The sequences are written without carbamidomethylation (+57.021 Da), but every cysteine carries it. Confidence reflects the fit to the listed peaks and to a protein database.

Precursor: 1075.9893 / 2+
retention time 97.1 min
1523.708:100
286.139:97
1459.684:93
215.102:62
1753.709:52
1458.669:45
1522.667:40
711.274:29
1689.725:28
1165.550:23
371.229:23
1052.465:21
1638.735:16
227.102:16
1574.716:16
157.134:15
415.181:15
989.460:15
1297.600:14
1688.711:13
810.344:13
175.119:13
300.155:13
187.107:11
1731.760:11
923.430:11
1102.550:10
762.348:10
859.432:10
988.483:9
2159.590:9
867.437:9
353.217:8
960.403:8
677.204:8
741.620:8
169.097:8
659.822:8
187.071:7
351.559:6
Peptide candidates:
- VDAIDDPEMLELVEM(ox)EMR [65%]
- VDAIDDPEMLELVEMEM(ox)R [35%]
Too few site-determining ions to place the modification firmly.
From protein: Elongation factor Tu (SMACR_02588, A0A8S8ZRP3) | Residues: 226-243 | Observed mass: 2149.964 Da
Annotated peaks, assuming the first:
- 286.139: b(3)
- 215.102: b(2)
- 1522.667: y(12)
- 711.274: y(5)
- 1165.550: y(9)
- 1052.465: y(8)
- 415.181: internal-DAID
- 810.344: y(6)
- 175.119: y(1)
- 300.155: internal-DAI
- 187.107: a(2)
- 923.430: y(7)
- 859.432: y(7)-CH4SO
- 960.403: y(16)-NH3²⁺

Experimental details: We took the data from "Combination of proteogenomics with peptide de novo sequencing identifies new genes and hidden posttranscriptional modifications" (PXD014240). The sample is from Sordaria macrospora. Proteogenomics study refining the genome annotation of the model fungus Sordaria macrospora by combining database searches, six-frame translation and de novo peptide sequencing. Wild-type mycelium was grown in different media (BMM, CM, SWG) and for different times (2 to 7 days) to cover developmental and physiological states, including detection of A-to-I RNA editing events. Protease: trypsin.